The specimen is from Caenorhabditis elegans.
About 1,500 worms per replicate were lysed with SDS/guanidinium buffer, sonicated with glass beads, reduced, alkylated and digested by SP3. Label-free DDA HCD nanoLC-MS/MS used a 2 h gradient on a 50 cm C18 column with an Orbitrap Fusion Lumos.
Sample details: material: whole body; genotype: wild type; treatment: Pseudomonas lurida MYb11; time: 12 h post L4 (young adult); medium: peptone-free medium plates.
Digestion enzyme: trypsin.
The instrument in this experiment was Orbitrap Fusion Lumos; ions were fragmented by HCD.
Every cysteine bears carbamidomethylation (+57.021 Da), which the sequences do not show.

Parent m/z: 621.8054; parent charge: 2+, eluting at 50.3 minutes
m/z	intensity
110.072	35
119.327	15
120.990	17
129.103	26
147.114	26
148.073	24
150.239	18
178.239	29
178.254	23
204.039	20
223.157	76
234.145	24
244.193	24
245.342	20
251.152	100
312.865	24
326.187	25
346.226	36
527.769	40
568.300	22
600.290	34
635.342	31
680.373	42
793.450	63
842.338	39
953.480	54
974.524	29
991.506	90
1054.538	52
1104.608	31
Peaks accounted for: y1 +K 147.11; y5 680.37; y6 +I 793.45; y7 +C 953.48; y8 +T 1054.54; y8^2 527.77; y1-18 129.10
Top candidate: STTCIEEFKK 99%
Mods: only the fixed ones | Monoisotopic mass: 1241.5962 Da | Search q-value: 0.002 | Protein match: proline--tRNA ligase (pars-1, Q22620) | Protein positions: 497-506 | Taxon: Caenorhabditis elegans | Order taken from the database: S1-T2, E6-K9